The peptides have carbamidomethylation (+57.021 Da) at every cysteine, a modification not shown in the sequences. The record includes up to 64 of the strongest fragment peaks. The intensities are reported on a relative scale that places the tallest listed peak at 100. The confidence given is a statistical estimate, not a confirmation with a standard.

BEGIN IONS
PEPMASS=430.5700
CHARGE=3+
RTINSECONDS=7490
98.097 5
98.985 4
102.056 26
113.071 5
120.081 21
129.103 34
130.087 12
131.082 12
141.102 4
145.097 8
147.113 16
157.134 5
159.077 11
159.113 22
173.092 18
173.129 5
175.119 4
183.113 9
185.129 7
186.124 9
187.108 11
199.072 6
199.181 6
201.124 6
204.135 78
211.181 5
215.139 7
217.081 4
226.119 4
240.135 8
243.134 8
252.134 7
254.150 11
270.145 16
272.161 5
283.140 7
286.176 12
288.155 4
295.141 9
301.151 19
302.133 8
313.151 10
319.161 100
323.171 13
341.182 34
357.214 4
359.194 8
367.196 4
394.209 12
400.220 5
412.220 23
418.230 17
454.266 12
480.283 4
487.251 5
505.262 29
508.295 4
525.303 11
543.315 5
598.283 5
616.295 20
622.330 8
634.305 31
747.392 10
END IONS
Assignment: ASVTALIESVN[Deamidated]GK (99%)
Matched intensity: 79% | Bond coverage: 9 of 12 | Precursor neutral mass: 1288.688 Da
Identified fragments: 147.113 (y_1), 204.135 (y_2), 319.161 (y_3), 418.230 (y_4), 505.262 (y_5), 634.305 (y_6), 747.392 (y_7), 159.077 (b_2), 359.194 (b_4), 543.315 (b_6), 129.103 (y_1-H2O), 130.087 (y_1-NH3), 186.124 (y_2-H2O), 187.108 (y_2-NH3), 301.151 (y_3-H2O), 302.133 (y_3-NH3), 400.220 (y_4-H2O), 487.251 (y_5-H2O), 616.295 (y_6-H2O), 240.135 (b_3-H2O), 341.182 (b_4-H2O), 412.220 (b_5-H2O), 525.303 (b_6-H2O), 131.082 (a_2), 145.097 (internal TA-CO), 157.134 (internal AL-CO), 173.092 (internal TA), 173.129 (internal VT-CO), 183.113 (internal VT-H2O), 185.129 (internal AL), 199.072 (internal ES-H2O), 201.124 (internal VT), 215.139 (internal IE-CO), 217.081 (internal ES), 243.134 (internal IE), 254.150 (internal VTA-H2O), 270.145 (internal SVT-H2O), 272.161 (internal VTA), 286.176 (internal TAL), 288.155 (internal SVT), 102.056 (immonium E)

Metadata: The sample was taken from Homo sapiens. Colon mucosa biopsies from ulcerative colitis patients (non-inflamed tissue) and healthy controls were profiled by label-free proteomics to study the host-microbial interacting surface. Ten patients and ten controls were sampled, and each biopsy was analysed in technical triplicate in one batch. Experimental condition: material: colon mucosa biopsy (sigmoid); clinical group: healthy control; method: nanoLC C18, Q Exactive Plus, positive DDA, label-free. Digestion enzyme: trypsin. Fragmentation was carried out by HCD.